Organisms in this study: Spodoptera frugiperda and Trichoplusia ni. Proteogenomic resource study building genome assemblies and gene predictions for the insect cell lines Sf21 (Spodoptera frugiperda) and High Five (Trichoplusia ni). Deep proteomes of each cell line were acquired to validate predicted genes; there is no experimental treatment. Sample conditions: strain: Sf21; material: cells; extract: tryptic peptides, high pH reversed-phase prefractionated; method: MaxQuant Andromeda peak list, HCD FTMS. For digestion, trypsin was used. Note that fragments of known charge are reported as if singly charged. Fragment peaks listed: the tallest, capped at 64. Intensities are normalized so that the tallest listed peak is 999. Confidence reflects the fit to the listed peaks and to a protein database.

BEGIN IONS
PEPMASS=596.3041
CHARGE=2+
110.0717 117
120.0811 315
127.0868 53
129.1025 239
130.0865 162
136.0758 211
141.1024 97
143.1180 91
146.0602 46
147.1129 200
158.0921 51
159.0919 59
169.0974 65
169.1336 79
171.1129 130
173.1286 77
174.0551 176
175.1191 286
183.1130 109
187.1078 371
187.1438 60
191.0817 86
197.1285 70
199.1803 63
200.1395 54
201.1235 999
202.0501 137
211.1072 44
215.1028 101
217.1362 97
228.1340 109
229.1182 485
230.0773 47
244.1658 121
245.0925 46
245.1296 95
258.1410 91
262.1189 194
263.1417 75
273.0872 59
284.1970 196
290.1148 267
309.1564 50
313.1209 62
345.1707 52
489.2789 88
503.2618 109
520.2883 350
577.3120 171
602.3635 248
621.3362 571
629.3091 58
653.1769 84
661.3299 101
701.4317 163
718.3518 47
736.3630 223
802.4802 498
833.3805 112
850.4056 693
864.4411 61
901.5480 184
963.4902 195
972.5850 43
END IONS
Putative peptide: DLINDTPFTR [0.99]
Mods: none; Elemental formula: C52H82N14O18; Precursor error: +0.4 ppm; Bonds covered: 6 of 9; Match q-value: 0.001; Organism: Spodoptera frugiperda; Observed mass: 1190.594 Da; Order taken from the database: D1-L2, P7-T9
Peak assignments:
  120.0811 imm F
  158.0921 y1-NH3+
  175.1191 y1+
  200.1395 internal-IN-CO
  201.1235 a2+
  211.1072 b2-H2O+
  228.1340 internal-IN
  229.1182 b2+
  230.0773 internal-ND
  245.1296 internal-PF
  503.2618 y4-NH3+
  520.2883 y4+
  621.3362 y5+
  718.3518 y6-H2O+
  736.3630 y6+
  833.3805 y7-NH3+
  850.4056 y7+
  963.4902 y8+